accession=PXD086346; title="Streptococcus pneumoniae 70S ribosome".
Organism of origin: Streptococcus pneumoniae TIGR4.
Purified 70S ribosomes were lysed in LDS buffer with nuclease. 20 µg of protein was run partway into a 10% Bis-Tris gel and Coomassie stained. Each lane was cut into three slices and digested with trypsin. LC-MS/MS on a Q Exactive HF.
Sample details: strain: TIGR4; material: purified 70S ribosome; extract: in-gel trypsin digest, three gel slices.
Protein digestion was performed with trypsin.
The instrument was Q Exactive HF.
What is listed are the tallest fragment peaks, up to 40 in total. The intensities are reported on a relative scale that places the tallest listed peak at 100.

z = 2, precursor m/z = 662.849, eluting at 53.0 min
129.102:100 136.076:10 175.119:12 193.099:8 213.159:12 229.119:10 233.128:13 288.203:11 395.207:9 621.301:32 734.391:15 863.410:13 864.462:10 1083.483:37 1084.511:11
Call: LKGYEIPEYGR
Conf.: 0.95
Modifications: none; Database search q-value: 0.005; From protein: DNA gyrase subunit A (gyrA, P72524); Species: Streptococcus pneumoniae
Peak labels:
129.102 100 n/a
136.076 10 imm. Y
175.119 12 y1
193.099 8 n/a
213.159 12 n/a
229.119 10 n/a
233.128 13 n/a
288.203 11 n/a
395.207 9 y3
621.301 32 y5
734.391 15 y6
863.410 13 y7
864.462 10 n/a
1083.483 37 n/a
1084.511 11 n/a